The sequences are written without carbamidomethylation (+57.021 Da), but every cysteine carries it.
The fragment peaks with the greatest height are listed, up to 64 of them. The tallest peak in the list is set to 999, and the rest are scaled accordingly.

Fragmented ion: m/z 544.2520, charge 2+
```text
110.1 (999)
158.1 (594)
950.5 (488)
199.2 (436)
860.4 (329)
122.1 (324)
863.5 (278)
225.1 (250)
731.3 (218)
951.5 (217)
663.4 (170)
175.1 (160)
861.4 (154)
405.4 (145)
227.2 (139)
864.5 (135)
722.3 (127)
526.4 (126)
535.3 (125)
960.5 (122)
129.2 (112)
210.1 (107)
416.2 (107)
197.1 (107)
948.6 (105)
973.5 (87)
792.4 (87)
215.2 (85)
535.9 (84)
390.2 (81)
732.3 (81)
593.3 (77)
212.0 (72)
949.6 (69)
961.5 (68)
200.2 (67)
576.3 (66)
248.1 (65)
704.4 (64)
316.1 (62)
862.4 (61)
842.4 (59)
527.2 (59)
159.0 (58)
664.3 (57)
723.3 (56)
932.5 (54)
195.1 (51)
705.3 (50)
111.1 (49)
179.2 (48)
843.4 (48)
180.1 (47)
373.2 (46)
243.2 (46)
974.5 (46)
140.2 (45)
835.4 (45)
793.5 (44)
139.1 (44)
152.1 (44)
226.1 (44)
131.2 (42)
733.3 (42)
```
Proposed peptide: HSAESWGTGR
P(correct): 99%
Modified residues: none
Elemental formula: C45H66N16O16
Mass error: +4.8 ppm
Matched intensity: 30%
Cleavages seen: 7 of 9
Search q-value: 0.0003
Protein: 60S ribosomal protein L4 (Tb03.48K5.830, Q582N2)
Precursor neutral mass: 1086.489 Da
Residues the ladder does not order: G7-G9
Identified fragments: 950.5 y9, 863.5 y8, 225.1 b2, 951.5 y9 isotope, 663.4 y6, 175.1 y1, 864.5 y8 isotope, 535.3 prec-H2O²⁺, 197.1 a2, 792.4 y7, 215.2 y2-NH3, 390.2 y4, 576.3 y5, 316.1 y3-NH3, 664.3 y6 isotope, 932.5 y9-H2O, 373.2 y4-NH3, 793.5 y7 isotope

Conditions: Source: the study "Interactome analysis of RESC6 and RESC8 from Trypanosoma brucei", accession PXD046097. The sample derives from Trypanosoma brucei. Sample conditions: strain: procyclic form 29-13; material: mitochondrial extract; extract: streptavidin pulldown of biotinylated proteins; genotype: RESC6-TurboID, RESC14 RNAi. The enzyme used for digestion was trypsin. Spectra were recorded on Orbitrap Fusion Lumos using HCD fragmentation. MS2 resolution: low (0.5 m/z tolerance).